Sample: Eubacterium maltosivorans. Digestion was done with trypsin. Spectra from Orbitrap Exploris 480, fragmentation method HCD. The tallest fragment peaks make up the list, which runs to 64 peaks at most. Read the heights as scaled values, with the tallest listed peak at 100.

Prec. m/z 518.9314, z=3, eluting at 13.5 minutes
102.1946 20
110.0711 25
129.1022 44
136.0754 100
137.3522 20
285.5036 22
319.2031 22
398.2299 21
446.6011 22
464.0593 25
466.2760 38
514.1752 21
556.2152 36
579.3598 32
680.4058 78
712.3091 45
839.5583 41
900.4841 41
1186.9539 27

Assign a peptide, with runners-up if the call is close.
HMGTEVGYTIYKR
Chance of being right: 0.99
Runners-up: nothing close

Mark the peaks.
110.0711 = Imm-H, 136.0754 = Imm-Y, 466.2760 = y3, 556.2152 = b5, 579.3598 = y4, 680.4058 = y5, 712.3091 = b7, 900.4841 = y7

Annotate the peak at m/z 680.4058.
You are looking at y5 at m/z 680.4058, which corresponds to the last 5 residues (TIYKR), charge 1+.

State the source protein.
FAD-dependent oxidoreductase (CPZ25_013115, A0A4P9C9P2), residues 145 to 157.

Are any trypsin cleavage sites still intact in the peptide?
Yes, 1; the enzyme did not cut after K12.

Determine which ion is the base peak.
The peak at m/z 136.0754 is assigned to Imm-Y, which represents the immonium ion of tyrosine.